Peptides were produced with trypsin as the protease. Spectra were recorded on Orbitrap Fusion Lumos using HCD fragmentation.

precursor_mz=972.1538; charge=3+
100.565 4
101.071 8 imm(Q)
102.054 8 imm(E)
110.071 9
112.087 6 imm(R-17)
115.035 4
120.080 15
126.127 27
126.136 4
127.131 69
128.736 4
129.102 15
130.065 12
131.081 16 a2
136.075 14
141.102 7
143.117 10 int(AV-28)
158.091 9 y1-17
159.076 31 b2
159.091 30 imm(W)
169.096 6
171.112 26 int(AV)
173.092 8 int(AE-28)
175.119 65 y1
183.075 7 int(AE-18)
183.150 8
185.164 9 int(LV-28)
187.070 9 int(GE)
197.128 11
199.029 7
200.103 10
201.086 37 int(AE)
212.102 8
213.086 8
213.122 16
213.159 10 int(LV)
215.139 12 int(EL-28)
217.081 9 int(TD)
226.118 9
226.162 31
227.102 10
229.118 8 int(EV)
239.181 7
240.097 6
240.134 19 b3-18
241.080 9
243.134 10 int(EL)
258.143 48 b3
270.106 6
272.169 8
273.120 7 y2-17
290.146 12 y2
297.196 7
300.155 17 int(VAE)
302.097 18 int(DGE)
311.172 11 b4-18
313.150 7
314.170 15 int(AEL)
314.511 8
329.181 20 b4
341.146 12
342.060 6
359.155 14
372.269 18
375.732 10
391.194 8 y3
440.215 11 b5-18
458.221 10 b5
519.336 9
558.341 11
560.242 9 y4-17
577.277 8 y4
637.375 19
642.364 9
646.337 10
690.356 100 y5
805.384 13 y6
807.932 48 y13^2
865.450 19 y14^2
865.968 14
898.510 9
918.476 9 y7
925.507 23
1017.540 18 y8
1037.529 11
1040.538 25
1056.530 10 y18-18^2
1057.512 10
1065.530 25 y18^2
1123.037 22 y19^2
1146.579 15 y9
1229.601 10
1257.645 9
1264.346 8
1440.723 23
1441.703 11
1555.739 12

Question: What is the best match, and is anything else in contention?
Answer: SAVAELVDGEVDDALRQEVLDLWTDR (99%)